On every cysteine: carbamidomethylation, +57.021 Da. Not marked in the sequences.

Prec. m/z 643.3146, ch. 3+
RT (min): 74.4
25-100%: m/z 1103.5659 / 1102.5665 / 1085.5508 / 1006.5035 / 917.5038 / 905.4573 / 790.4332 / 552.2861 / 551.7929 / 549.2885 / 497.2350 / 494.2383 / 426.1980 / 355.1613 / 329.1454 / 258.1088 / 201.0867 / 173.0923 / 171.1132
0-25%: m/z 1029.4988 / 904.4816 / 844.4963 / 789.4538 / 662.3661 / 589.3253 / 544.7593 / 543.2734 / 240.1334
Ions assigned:
173.0923  a2
201.0867  b2
240.1334  PAA internal
258.1088  EQ internal
329.1454  b3
355.1613  EQP internal
426.1980  b4
497.2350  b5
543.2734  y11-18^2+
549.2885  y5
552.2861  y11^2+
662.3661  y6
790.4332  y8
905.4573  y9
1006.5035  y10
1085.5508  y11-18
1103.5659  y11
Putative peptide: AEQPAADAAPTN(deam)GALATTEK
Estimated confidence: 0.98
Theoretical neutral mass: 1926.9171 Da
Mass error: +2.5 ppm
Backbone bonds with an ion: 10 of 19
Species: Pseudomonas putida
Observed mass: 1926.922 Da
Residues the ladder does not order: A1-E2, A6-A9, G13-A14, A16-K20

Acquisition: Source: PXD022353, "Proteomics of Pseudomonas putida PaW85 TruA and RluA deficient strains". Species of origin: Pseudomonas putida KT2440. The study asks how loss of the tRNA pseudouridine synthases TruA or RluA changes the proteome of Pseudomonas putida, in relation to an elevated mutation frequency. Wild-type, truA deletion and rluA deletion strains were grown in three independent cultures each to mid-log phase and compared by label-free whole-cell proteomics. Sample conditions: strain: PaW85 (KT2440 isogenic); material: whole cells; genotype: wild type; medium: M9 glucose + casamino acids; time: mid-log phase. Proteins were proteolysed with trypsin. Instrument | LTQ Orbitrap XL.